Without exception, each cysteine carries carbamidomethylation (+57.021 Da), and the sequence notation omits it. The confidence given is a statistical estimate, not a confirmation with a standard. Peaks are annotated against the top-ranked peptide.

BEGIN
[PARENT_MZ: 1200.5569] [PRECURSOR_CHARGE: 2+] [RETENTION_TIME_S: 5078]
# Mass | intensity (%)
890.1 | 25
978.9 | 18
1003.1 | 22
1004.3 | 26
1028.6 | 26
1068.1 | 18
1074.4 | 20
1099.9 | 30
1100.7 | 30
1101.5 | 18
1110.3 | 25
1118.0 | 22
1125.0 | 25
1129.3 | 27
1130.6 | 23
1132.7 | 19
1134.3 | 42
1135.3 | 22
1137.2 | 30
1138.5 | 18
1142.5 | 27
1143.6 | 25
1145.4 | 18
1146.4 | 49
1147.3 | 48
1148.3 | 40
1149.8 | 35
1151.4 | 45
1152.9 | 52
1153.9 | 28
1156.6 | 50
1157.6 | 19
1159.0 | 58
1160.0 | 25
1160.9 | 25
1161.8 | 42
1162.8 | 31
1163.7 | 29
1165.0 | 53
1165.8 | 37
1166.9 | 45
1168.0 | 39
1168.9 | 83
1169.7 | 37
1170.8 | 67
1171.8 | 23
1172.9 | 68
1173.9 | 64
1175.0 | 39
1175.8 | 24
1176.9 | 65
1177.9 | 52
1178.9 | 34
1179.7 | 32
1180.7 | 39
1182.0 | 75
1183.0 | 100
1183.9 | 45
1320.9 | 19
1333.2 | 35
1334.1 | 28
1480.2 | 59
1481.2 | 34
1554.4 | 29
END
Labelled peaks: y10 (1134.3), y19(2+) (1028.6), b12 (1138.5), y10+i (1135.3)
Sequences that fit: {"SLGSTGGM[+15.9949]NVFAQMIEEADGLEK": "90%"}
Modifications: oxidation on M8; Molecular formula: C100H162N26O38S2; Theoretical neutral mass: 2399.0985 Da; Precursor mass error: +0.3 ppm

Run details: Enzyme: trypsin. Fragmentation technique: CID. The fragment scans are low resolution (about ±0.5 m/z).